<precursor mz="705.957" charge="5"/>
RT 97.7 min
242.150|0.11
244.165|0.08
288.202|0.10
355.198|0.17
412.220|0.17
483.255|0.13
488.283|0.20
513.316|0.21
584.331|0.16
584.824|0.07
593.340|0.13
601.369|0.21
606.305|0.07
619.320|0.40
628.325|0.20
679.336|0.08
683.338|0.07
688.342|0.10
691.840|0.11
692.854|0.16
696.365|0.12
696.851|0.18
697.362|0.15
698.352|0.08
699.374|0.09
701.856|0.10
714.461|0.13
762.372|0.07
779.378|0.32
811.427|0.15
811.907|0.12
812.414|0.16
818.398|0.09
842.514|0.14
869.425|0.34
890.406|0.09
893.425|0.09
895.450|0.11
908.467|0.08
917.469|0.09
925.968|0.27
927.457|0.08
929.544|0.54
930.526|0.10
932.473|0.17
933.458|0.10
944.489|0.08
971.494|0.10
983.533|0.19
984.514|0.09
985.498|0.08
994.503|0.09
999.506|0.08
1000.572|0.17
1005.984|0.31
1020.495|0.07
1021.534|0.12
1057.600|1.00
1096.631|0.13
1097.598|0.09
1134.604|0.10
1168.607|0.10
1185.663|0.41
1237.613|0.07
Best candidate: THPVHPELVSGTFLC(cam)LDC(cam)QTVIKDVEQQFK (fairly confident)
Molecular formula: C156H245N41O48S2
Monoisotopic mass: 3524.7432 Da
Cleavages seen: 11 of 29
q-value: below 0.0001
From protein: DNA replication licensing factor MCM6 (Mcm6, P97311)
Location: 144-173
Species: Mus musculus
Precursor neutral mass: 3524.749 Da
Stretches of unproven order: T1-H5, P6-T12, C18-V21, D24-V25, E26-K30
Ion assignments:
242.150|0.11 = ?
244.165|0.08 = ?
288.202|0.10 = ?
355.198|0.17 = ?
412.220|0.17 = ?
483.255|0.13 = ?
488.283|0.20 = ?
513.316|0.21 = ?
584.331|0.16 = ?
584.824|0.07 = ?
593.340|0.13 = ?
601.369|0.21 = ?
606.305|0.07 = ?
619.320|0.40 = b12-H2O^2
628.325|0.20 = b12^2
679.336|0.08 = y5
683.338|0.07 = ?
688.342|0.10 = ?
691.840|0.11 = ?
692.854|0.16 = b13-H2O^2
696.365|0.12 = ?
696.851|0.18 = ?
697.362|0.15 = ?
698.352|0.08 = ?
699.374|0.09 = ?
701.856|0.10 = b13^2
714.461|0.13 = ?
762.372|0.07 = ?
779.378|0.32 = ?
811.427|0.15 = ?
811.907|0.12 = y13^2
812.414|0.16 = y13^2 M+1
818.398|0.09 = ?
842.514|0.14 = ?
869.425|0.34 = y14^2
890.406|0.09 = ?
893.425|0.09 = y7
895.450|0.11 = ?
908.467|0.08 = ?
917.469|0.09 = y15-NH3^2
925.968|0.27 = y15^2
927.457|0.08 = ?
929.544|0.54 = ?
930.526|0.10 = ?
932.473|0.17 = ?
933.458|0.10 = ?
944.489|0.08 = ?
971.494|0.10 = ?
983.533|0.19 = ?
984.514|0.09 = ?
985.498|0.08 = y25^3
994.503|0.09 = ?
999.506|0.08 = ?
1000.572|0.17 = ?
1005.984|0.31 = y16^2
1020.495|0.07 = ?
1021.534|0.12 = y8
1057.600|1.00 = ?
1096.631|0.13 = ?
1097.598|0.09 = ?
1134.604|0.10 = y9
1168.607|0.10 = ?
1185.663|0.41 = ?
1237.613|0.07 = b12-H2O

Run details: In terms of species, the sample is from Mus musculus. Conditions of this sample: strain: C57BL/6; material: jejunum enterocytes. Digestion of the proteins employed trypsin. How were the ions fragmented? By HCD.